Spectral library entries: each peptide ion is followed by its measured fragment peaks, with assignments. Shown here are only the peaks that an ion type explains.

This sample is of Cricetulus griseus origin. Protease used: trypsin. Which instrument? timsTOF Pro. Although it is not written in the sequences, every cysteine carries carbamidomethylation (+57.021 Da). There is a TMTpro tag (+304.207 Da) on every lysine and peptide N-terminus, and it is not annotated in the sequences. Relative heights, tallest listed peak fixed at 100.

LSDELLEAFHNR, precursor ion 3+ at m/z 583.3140
110.072	100	Imm-H
120.081	58	Imm-F
390.304	10	a1+
418.297	16	b1+
487.318	7	b2-H2O+
573.289	15	y4+
620.354	57	b3+
644.320	45	y5+
721.403	30	a4+
749.396	91	b4+
756.340	13	y6-NH3+
773.366	39	y6+
862.480	27	b5+
P(correct): 99%